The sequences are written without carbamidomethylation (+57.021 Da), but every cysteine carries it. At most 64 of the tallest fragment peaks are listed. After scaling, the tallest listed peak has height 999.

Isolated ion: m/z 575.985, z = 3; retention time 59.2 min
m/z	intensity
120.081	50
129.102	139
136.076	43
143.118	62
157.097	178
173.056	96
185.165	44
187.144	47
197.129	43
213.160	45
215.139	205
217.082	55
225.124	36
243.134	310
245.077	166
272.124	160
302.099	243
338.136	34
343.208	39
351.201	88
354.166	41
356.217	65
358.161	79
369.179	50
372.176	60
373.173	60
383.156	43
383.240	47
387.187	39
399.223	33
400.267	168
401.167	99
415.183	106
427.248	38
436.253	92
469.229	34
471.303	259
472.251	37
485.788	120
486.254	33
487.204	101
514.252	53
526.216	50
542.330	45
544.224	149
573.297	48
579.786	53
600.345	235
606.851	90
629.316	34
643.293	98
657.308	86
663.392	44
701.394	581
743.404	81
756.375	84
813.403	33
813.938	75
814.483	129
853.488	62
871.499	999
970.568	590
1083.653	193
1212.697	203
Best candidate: VGDEIEIVGLTEAPRK (confident, 99%)
Elemental formula: C75H128N20O26; Share of listed intensity explained: 88%; Cleavages seen: 13 of 15; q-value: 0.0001; Neutral mass: 1724.933 Da
Fragment annotation: a2 = 129.102, b2 = 157.097, internal GD = 173.056, internal IV-CO = 185.165, internal LT-CO = 187.144, internal LT-H2O = 197.129, internal IV = 213.160, internal LT = 215.139, internal DE-CO = 217.082, internal EI-H2O = 225.124, internal EI = 243.134, internal DE = 245.077, b3 = 272.124, internal GDE = 302.099, y6++ = 351.201, internal EIE-H2O = 354.166, internal IEI = 356.217, internal DEI = 358.161, internal EIE = 372.176, a4 = 373.173, b4-H2O = 383.156, y3-NH3 = 383.240, internal EIVG = 399.223, y3 = 400.267, b4 = 401.167, internal GDEI = 415.183, y8-H2O++ = 427.248, y8++ = 436.253, y4 = 471.303, y9++ = 485.788, a5 = 486.254, internal DEIE = 487.204, b5 = 514.252, y10++ = 542.330, y5 = 600.345, y11++ = 606.851, b6 = 643.293, y12++ = 663.392, y6 = 701.394, b7 = 756.375, y15++ = 813.938, y7 = 814.483, y8-H2O = 853.488, y8 = 871.499, y9 = 970.568, y10 = 1083.653, y11 = 1212.697

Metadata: Enzymatic digestion was performed using trypsin. The measurements used Orbitrap Exploris 480 as the mass spectrometer and HCD for fragmentation.